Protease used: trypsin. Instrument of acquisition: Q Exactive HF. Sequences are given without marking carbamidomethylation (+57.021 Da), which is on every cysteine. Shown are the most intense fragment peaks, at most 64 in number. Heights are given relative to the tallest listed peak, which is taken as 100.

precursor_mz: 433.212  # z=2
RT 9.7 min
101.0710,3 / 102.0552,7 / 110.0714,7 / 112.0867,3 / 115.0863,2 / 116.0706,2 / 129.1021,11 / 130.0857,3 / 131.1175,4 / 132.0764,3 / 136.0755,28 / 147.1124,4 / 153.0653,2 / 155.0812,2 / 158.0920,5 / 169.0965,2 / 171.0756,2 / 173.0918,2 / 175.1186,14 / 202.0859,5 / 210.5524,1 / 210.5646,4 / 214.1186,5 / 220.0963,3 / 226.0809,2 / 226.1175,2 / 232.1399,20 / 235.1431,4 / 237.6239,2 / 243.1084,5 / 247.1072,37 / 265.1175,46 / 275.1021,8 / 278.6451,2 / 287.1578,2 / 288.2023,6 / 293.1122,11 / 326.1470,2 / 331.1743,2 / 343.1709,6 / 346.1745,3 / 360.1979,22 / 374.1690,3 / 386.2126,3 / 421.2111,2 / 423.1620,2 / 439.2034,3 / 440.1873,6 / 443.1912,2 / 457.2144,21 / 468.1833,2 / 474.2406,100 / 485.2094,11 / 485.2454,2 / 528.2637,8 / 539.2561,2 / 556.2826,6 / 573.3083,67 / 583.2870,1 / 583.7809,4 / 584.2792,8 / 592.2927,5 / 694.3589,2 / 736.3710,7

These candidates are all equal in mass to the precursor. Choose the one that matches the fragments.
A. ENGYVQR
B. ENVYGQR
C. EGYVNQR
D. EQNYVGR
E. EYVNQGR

Answer: E, EYVNQGR.

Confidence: near certain
Identified fragments: 101.0710 (imm. Q) | 102.0552 (a1) | 112.0867 (imm. R-NH3) | 136.0755 (imm. Y) | 158.0920 (y1-NH3) | 175.1186 (y1) | 214.1186 (int VN) | 232.1399 (y2) | 237.6239 (y4++) | 243.1084 (int NQ) | 265.1175 (a2) | 275.1021 (b2-H2O) | 278.6451 (y5-NH3++) | 287.1578 (y5++) | 293.1122 (b2) | 343.1709 (y3-NH3) | 360.1979 (y3) | 374.1690 (b3-H2O) | 457.2144 (y4-NH3) | 474.2406 (y4) | 556.2826 (y5-NH3) | 573.3083 (y5) | 736.3710 (y6)